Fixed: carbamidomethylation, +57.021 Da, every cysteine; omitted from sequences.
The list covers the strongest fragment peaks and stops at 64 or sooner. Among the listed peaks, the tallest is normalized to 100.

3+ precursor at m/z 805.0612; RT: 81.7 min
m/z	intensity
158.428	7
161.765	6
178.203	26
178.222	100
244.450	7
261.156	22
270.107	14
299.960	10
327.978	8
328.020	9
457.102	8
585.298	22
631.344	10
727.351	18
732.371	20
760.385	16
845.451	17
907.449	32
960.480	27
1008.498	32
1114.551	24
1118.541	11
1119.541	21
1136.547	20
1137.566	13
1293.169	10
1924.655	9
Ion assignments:
- y2, 261.156
- int. DPG, 270.107
- b4, 585.298
- y5, 631.344
- y12++, 727.351
- b5, 732.371
- y6, 760.385
- b6, 845.451
- y7, 907.449
- b7, 960.480
- y8, 1008.498
- b9, 1114.551
- y9-H2O, 1118.541
- y9, 1136.547
Candidate peptides:
#1 K[GG]DNIFIDPGYQTFEQELNK | 99%
Elemental formula: C108H161N27O36
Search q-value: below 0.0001
Protein's organism: Homo sapiens
Measured neutral mass: 2412.162 Da
Order not shown by the fragments: K1-I4, P8-G9, Q15-L17, N18-K19

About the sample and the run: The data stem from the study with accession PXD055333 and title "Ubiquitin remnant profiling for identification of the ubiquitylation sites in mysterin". Material from Homo sapiens was analysed. Conditions of this sample: strain: HEK293T; material: cells; genotype: mysterin RING finger mutant (H4014N) overexpression; extract: K-ε-GG ubiquitin remnant peptide enrichment. Digest: trypsin. The spectra come from Orbitrap Fusion Lumos, and fragmentation was by HCD.